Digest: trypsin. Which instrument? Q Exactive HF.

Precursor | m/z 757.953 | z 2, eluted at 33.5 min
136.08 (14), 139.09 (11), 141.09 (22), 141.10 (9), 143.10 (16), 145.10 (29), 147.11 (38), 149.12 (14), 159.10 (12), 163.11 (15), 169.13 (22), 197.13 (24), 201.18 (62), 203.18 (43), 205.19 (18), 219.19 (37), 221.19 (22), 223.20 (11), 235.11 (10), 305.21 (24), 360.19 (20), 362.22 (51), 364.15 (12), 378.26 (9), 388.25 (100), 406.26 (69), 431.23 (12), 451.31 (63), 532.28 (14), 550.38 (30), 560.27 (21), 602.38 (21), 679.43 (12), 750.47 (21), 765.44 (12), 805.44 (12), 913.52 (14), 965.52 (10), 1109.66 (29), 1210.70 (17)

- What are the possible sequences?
  (itraq8)-TPVYAEVK(itraq8), high, 99%

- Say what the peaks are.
  - 451.31: y1
- 550.38: y2
- 679.43: y3
- 750.47: y4
- 913.52: y5
- 1109.66: y7
- 406.26: b1
- 602.38: b3
- 765.44: b4
- 965.52: b6
- 378.26: a1
- 364.15: internal-YAE
- 431.23: internal-PVYA
- 560.27: internal-PVYAE
- 136.08: Y immonium
- 305.21: cleaved tag

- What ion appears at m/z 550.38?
  That peak, m/z 550.38, is y2: the last 2 residues (VK), charge 1+.